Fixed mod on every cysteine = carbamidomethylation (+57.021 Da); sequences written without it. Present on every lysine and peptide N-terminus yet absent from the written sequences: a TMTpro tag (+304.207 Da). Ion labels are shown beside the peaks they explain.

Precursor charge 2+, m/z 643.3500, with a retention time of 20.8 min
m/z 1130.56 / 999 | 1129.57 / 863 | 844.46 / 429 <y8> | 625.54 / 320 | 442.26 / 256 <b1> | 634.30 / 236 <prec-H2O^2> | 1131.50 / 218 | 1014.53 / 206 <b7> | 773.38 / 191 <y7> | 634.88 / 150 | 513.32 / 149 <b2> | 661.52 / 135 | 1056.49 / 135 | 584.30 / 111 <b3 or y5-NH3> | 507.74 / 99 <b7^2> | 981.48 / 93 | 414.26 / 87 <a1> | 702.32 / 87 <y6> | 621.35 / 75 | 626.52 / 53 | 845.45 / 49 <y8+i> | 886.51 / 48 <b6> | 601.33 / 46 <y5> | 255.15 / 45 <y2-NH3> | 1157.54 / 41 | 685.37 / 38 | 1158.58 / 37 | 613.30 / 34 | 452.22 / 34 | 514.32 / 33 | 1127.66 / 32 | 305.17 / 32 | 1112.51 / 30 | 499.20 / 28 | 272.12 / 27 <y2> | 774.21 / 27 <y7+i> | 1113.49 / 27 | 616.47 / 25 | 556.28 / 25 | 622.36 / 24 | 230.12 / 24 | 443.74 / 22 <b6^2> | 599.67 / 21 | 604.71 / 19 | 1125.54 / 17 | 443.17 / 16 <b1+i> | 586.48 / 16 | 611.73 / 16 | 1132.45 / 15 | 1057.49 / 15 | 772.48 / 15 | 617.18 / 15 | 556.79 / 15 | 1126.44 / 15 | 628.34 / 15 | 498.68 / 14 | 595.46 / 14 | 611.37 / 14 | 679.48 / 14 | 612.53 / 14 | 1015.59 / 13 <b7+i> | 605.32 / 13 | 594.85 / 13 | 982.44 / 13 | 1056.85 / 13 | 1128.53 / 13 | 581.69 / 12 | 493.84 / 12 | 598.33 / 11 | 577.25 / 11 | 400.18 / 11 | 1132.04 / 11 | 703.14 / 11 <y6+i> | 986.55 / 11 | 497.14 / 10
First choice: HAATSNQPR, probability 99%
PTMs: only the fixed ones; Molecular formula: C47[13C]7H89N17[15N]2O17; Mass error: -0.4 ppm; Intensity explained: 35%; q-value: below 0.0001; Source protein: Monooxygenase (KY5_6676, A0A291QJQ1); Location: 36-44; Measured neutral mass: 1284.685 Da; Order not fixed by the main ion series: S5-N6, P8-R9

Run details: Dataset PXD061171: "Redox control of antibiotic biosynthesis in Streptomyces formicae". The sample was taken from Streptomyces formicae. Conditions of this sample: material: whole-cell biomass; medium: SFM agar; time: 5 days growth. Proteolysis: trypsin. Instrument = Orbitrap Eclipse; fragmentation = CID. Fragment m/z values are accurate only to about 0.5.